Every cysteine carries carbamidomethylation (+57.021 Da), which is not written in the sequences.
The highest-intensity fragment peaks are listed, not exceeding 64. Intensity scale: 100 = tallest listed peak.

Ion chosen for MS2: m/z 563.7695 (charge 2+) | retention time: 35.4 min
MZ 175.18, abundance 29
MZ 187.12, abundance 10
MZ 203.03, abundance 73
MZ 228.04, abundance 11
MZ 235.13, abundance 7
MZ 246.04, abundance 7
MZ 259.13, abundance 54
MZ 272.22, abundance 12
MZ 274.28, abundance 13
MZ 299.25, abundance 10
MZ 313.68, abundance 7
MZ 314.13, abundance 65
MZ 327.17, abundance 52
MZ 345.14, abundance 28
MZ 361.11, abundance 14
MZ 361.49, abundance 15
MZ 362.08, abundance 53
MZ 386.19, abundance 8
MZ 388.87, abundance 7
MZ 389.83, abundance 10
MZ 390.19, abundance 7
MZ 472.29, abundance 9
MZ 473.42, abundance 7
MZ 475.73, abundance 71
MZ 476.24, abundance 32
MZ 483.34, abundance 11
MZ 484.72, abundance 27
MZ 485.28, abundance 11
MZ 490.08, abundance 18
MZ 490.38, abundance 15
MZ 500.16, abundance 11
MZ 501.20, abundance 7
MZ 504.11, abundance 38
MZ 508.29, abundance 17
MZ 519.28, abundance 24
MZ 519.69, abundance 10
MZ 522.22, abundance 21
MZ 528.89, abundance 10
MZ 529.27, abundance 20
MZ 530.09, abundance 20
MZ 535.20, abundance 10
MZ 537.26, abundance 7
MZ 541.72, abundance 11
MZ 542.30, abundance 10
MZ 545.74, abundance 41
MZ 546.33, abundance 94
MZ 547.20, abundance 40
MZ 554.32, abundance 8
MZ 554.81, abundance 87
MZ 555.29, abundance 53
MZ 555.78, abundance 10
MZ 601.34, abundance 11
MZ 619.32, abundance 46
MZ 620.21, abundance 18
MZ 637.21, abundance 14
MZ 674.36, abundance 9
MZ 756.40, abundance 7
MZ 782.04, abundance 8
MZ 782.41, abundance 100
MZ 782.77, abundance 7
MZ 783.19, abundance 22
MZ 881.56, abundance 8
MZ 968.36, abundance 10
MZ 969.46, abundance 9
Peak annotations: y(6) 782.41; precursor-H2O^2 554.81; b(4)-H2O 327.17; y(5) 619.32; y(1) 175.18; b(4) 345.14; y(8)^2 484.72; y(5) iso1 620.21; b(5) 508.29; y(4) or b(5)-H2O 490.38; b(6) 637.21; y(3) 361.11; y(2) 274.28; b(3)-H2O 228.04; y(5)-H2O 601.34; y(8) 968.36; y(4)-H2O 472.29; y(7) 881.56; b(3) 246.04
Best match: ASSVYEESVR (prob. 0.99)
Chemical formula: C47H75N13O19 | Monoisotopic mass: 1125.5302 Da | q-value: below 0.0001 | Source protein: Uncharacterized protein (AB1Y20_015506, A0AB34K0M6) | Protein's organism: Prymnesium parvum | Neutral mass: 1125.524 Da

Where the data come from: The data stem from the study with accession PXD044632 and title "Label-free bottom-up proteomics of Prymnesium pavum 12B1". The biological material was derived from Prymnesium parvum. Experimental condition: strain: 12B1; material: lyophilized cell pellet; extract: tryptic peptides (urea/SDS lysate). Enzyme: trypsin. MS/MS on Orbitrap Fusion, fragmentation by CID. Expect fragment mass errors of up to 0.5 m/z.